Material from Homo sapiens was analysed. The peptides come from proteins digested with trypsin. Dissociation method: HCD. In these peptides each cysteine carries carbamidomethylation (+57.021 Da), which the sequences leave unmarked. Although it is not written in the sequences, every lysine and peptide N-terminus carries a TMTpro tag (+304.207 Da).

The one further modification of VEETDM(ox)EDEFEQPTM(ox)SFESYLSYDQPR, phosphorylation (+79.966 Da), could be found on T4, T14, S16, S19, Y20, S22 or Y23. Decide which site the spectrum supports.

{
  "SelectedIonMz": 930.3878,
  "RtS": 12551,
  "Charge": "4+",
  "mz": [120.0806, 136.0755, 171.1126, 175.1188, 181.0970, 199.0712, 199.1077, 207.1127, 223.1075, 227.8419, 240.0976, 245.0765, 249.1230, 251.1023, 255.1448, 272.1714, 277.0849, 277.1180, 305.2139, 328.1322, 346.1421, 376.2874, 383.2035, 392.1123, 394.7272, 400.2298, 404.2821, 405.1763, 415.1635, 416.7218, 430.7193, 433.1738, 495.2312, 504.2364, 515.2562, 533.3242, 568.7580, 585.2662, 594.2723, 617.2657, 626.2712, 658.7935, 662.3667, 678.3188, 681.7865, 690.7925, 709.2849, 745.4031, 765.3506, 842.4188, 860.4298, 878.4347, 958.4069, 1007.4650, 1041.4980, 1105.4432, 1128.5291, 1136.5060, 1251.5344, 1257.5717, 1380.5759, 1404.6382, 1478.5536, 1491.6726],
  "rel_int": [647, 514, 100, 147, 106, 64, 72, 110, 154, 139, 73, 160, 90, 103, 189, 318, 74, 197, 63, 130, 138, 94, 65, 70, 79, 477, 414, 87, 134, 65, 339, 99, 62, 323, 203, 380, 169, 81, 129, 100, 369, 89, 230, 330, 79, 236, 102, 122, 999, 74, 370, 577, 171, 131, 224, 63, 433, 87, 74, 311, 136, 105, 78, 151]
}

The assignment to T4 agrees with b(5) at 958.4069 and b(6) at 1105.4432, while the assignment to T14 does not. b(5) at 958.4069, b(6) at 1105.4432 and y(12) at 1491.6726 can be explained by T4 but not by S16. A modification at T4 accounts for b(5) at 958.4069, y(9) at 1128.5291 and y(10) at 1257.5717, whereas one at S19 does not. The location is T4: VEET(ph)DM(ox)EDEFEQPTM(ox)SFESYLSYDQPR.

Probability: 0.99
Fragment matches: 175.1188 = y(1) +R; 272.1714 = y(2) +P; 400.2298 = y(3) +Q; 515.2562 = y(4) +D; 678.3188 = y(5) +Y; 765.3506 = y(6) +S; 878.4347 = y(7) +L; 1041.4980 = y(8) +Y; 1128.5291 = y(9) +S; 1257.5717 = y(10) +E; 1404.6382 = y(11) +F; 1491.6726 = y(12) +S; 404.2821 = b(1) +V; 533.3242 = b(2) +E; 662.3667 = b(3) +E; 958.4069 = b(5) +T(ph)D; 1105.4432 = b(6) +M(ox); 1478.5536 = b(9) +EDE; 255.1448 = y(2)-NH3; 383.2035 = y(3)-NH3; 249.1230 = y(4)-H2O^2; 430.7193 = y(7)-H2O^2; 745.4031 = b(4)-H3PO4; 860.4298 = b(5)-H3PO4; 1007.4650 = b(6)-H3PO4; 1136.5060 = b(7)-H3PO4; 1251.5344 = b(8)-H3PO4; 1380.5759 = b(9)-H3PO4; 376.2874 = a(1); 171.1126 = PT-CO internal; 181.0970 = PT-H2O internal; 199.1077 = PT internal; 223.1075 = SY-CO internal; 245.0765 = ED internal; 251.1023 = SY internal; 277.0849 = M(ox)E internal; 277.1180 = EF internal; 328.1322 = PTM(ox)-H2O internal; 346.1421 = PTM(ox) internal; 392.1123 = DM(ox)E internal; 405.1763 = FEQ internal; 433.1738 = PTM(ox)S internal; 709.2849 = PTM(ox)SFE internal; 120.0806 = immonium F; 136.0755 = immonium Y; 305.2139 = whole tag